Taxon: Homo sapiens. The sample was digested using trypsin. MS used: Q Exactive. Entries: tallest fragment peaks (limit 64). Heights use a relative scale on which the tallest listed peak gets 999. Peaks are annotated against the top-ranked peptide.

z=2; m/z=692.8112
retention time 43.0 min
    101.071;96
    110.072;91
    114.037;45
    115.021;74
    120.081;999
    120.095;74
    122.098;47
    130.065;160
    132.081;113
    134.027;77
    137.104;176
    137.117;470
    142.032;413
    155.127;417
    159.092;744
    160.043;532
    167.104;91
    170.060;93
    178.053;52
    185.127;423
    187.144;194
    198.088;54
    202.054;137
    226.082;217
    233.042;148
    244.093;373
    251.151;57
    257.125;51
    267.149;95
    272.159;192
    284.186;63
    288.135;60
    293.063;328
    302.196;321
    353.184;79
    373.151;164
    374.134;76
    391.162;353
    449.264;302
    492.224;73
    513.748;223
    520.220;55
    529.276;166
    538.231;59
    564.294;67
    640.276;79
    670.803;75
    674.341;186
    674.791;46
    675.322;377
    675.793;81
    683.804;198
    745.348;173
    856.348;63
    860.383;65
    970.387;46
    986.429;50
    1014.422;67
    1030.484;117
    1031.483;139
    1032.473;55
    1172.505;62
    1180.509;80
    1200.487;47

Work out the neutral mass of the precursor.
In daltons, 1383.608, from (m/z − 1.00728) × 2.

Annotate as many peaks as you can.
185.13 → y(1) +R(+10.01)
529.28 → y(4) +GTW
745.35 → y(6) +SE
860.38 → y(7) +D
513.75 → y(8)(2+) +R(+10.01)
640.28 → b(5)
856.35 → b(7) +SE
1014.42 → b(9) +GT
1200.49 → b(10) +W
1180.51 → y(10)-H2O
1172.51 → a(10)
683.80 → prec-H2O(2+)
159.09 → immonium W

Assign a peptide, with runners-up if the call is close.
WGDR(+10.01)DSEGTWR(+10.01)
Confidence: 0.99